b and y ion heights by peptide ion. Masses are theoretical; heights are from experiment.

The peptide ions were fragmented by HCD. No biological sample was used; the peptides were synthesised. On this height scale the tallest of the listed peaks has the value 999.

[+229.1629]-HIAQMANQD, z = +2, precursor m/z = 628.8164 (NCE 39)
(134.045, 40) <y1>;
(262.103, 100) <y2>;
(340.208, 999) <b4++>;
(367.229, 599) <b1>;
(376.146, 40) <y3>;
(405.728, 110) <b5++>;
(441.247, 30) <b6++>;
(480.313, 400) <b2>;
(498.268, 20) <b7++>;
(551.350, 529) <b3>;
(679.409, 619) <b4>;
(810.449, 190) <b5>;
(881.486, 90) <b6>;
(995.529, 60) <b7>

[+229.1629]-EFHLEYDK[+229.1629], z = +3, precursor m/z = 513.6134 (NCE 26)
(322.174, 849) <b3++>;
(327.687, 30) <y3++>;
(359.213, 50) <b1>;
(376.276, 230) <y1>;
(378.716, 410) <b4++>;
(392.208, 10) <y4++>;
(443.237, 999) <b5++>;
(448.750, 60) <y5++>;
(491.303, 330) <y2>;
(506.281, 160) <b2>;
(517.279, 20) <y6++>;
(524.769, 150) <b6++>;
(582.282, 90) <b7++>;
(590.814, 50) <y7++>;
(643.340, 549) <b3>;
(654.366, 769) <y3>;
(756.424, 40) <b4>;
(783.409, 539) <y4>;
(885.467, 30) <b5>;
(896.493, 110) <y5>

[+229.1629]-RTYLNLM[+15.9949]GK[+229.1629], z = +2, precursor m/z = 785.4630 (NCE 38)
(376.276, 639) <y1>;
(386.271, 839) <b1>;
(433.297, 999) <y2>;
(439.258, 80) <b5++>;
(487.319, 160) <b2>;
(495.800, 80) <b6++>;
(580.333, 120) <y3>;
(650.382, 80) <b3>;
(693.417, 80) <y4>;
(763.466, 320) <b4>;
(807.460, 120) <y5>;
(877.509, 320) <b5>;
(920.544, 240) <y6>;
(990.593, 120) <b6>;
(1184.655, 80) <y8>

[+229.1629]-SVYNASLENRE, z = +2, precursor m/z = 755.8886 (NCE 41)
(304.162, 140) <y2>;
(317.202, 999) <b1>;
(416.271, 669) <b2>;
(418.204, 519) <y3>;
(547.247, 110) <y4>;
(579.334, 519) <b3>;
(660.331, 130) <y5>;
(693.377, 919) <b4>;
(747.363, 190) <y6>;
(764.414, 549) <b5>;
(818.400, 170) <y7>;
(851.446, 759) <b6>;
(932.443, 220) <y8>;
(964.530, 110) <b7>;
(1093.573, 160) <b8>;
(1095.506, 360) <y9>;
(1194.575, 180) <y10>

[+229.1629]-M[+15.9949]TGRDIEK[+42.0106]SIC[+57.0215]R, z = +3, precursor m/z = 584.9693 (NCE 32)
(175.119, 370) <y1>;
(335.150, 70) <y2>;
(346.192, 80) <b4++>;
(403.705, 210) <b5++>;
(448.234, 80) <y3>;
(478.253, 30) <b2>;
(524.768, 130) <b7++>;
(535.275, 360) <b3>;
(609.821, 100) <b8++>;
(638.327, 999) <y10++>;
(653.337, 200) <b9++>;
(688.851, 250) <y11++>;
(705.371, 320) <y5>;
(709.879, 160) <b10++>;
(789.895, 110) <b11++>;
(834.414, 180) <y6>;
(947.498, 150) <y7>;
(1048.529, 40) <b7>;
(1062.525, 50) <y8>

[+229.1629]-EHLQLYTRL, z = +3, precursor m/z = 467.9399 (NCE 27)
(132.102, 10) <y1>;
(248.639, 200) <b2++>;
(276.661, 30) <y4++>;
(288.203, 20) <y2>;
(305.182, 150) <b3++>;
(333.203, 20) <y5++>;
(359.213, 100) <b1>;
(369.211, 809) <b4++>;
(389.251, 130) <y3>;
(397.232, 50) <y6++>;
(425.753, 140) <b5++>;
(453.774, 50) <y7++>;
(496.272, 999) <b2>;
(507.285, 10) <b6++>;
(552.314, 519) <y4>;
(609.356, 320) <b3>;
(665.398, 639) <y5>;
(737.414, 50) <b4>;
(793.457, 290) <y6>;
(906.541, 20) <y7>

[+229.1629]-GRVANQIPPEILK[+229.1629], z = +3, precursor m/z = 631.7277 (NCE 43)
(222.150, 90) <b2++>;
(287.192, 20) <b1>;
(307.203, 20) <b4++>;
(364.224, 290) <b5++>;
(376.276, 719) <y1>;
(428.254, 999) <b6++>;
(443.293, 50) <b2>;
(463.300, 200) <y6++>;
(484.796, 130) <b7++>;
(489.360, 589) <y2>;
(533.322, 60) <b8++>;
(542.361, 20) <b3>;
(602.444, 380) <y3>;
(613.398, 30) <b4>;
(646.370, 60) <b10++>;
(727.441, 240) <b5>;
(731.486, 230) <y4>;
(828.539, 480) <y5>;
(855.500, 370) <b6>;
(925.592, 290) <y6>;
(968.584, 70) <b7>;
(1291.732, 20) <b10>

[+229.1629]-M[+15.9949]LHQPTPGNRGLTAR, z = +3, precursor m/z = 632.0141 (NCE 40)
(175.119, 999) <y1>;
(246.156, 90) <y2>;
(314.178, 90) <b3++>;
(337.209, 50) <y6++>;
(347.204, 70) <y3>;
(377.206, 170) <b1>;
(378.207, 180) <b4++>;
(422.741, 90) <y8++>;
(471.267, 390) <y9++>;
(490.290, 130) <b2>;
(517.309, 260) <y5>;
(570.318, 490) <y11++>;
(627.349, 290) <b3>;
(634.347, 180) <y12++>;
(702.876, 260) <y13++>;
(755.407, 110) <b4>;
(759.418, 220) <y14++>;
(844.475, 40) <y8>;
(941.528, 130) <y9>;
(1139.628, 210) <y11>

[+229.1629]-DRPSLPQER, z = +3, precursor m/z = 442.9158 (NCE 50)
(175.119, 999) <y1>;
(251.153, 140) <b2++>;
(265.140, 30) <y4++>;
(299.679, 190) <b3++>;
(304.162, 150) <y2>;
(343.195, 330) <b4++>;
(345.197, 480) <b1>;
(399.737, 80) <b5++>;
(432.220, 180) <y3>;
(448.264, 30) <b6++>;
(501.298, 40) <b2>;
(529.273, 519) <y4>;
(598.351, 50) <b3>;
(642.357, 100) <y5>;
(685.383, 60) <b4>;
(729.389, 80) <y6>;
(826.442, 110) <y7>

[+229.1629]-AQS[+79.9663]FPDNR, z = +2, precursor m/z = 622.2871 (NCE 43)
(175.119, 230) <y1>;
(289.162, 999) <y2>;
(301.207, 240) <b1>;
(404.189, 10) <y3>;
(429.266, 160) <b2>;
(501.242, 70) <y4>;
(648.310, 40) <y5>

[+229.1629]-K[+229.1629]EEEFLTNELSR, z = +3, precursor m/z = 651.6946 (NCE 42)
(175.119, 829) <y1>;
(262.151, 170) <y2>;
(294.218, 110) <b1++>;
(358.739, 240) <b2++>;
(375.235, 380) <y3>;
(423.260, 440) <b3++>;
(487.782, 999) <b4++>;
(504.278, 100) <y4>;
(561.316, 829) <b5++>;
(587.428, 90) <b1>;
(617.858, 350) <b6++>;
(668.382, 150) <b7++>;
(719.368, 240) <y6>;
(725.403, 180) <b8++>;
(789.924, 60) <b9++>;
(832.452, 140) <y7>;
(845.513, 60) <b3>;
(889.982, 40) <b11++>;
(974.556, 100) <b4>;
(979.521, 140) <y8>;
(1108.563, 80) <y9>;
(1121.624, 50) <b5>;
(1237.606, 70) <y10>;
(1366.649, 50) <y11>

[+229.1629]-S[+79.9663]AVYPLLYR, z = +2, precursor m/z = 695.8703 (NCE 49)
(175.119, 999) <y1>;
(338.182, 210) <y2>;
(397.169, 160) <b1>;
(451.266, 100) <y3>;
(468.206, 40) <b2>;
(564.350, 60) <y4>;
(567.274, 210) <b3>;
(661.403, 240) <y5>;
(730.337, 170) <b4>;
(824.466, 80) <y6>;
(923.535, 40) <y7>;
(994.572, 40) <y8>